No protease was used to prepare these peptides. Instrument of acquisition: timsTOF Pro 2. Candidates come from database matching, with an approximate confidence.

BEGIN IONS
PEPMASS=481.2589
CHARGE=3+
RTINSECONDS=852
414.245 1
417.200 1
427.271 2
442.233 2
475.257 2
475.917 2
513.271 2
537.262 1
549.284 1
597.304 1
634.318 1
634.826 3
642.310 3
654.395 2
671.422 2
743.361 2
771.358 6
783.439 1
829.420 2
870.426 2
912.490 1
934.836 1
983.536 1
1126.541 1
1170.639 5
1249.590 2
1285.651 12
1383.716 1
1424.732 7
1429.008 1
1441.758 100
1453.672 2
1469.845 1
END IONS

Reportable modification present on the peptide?
Nope.

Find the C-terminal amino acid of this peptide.
Arginine [R].

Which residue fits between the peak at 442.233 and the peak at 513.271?
The interval measures 71.038 and matches alanine (A), residue mass 71.037.

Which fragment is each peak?
671.422	y5
1170.639	y10
1285.651	y11 +D
442.233	b4
513.271	b5 +A
642.310	b6 +E
771.358	b7 +E
870.426	b8 +V
427.271	y3-NH3
654.395	y5-NH3
783.439	y6-NH3
912.490	y7-NH3
634.826	y11-NH3²⁺
414.245	a4
743.361	a7
475.257	parent-H2O³⁺
1441.758	parent

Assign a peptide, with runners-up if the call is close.
RDGLAEEVQRLR (0.99)

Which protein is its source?
Alpha-internexin (Ina, P23565), residues 168 to 179.

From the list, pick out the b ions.
b4, b5, b6, b7 and b8.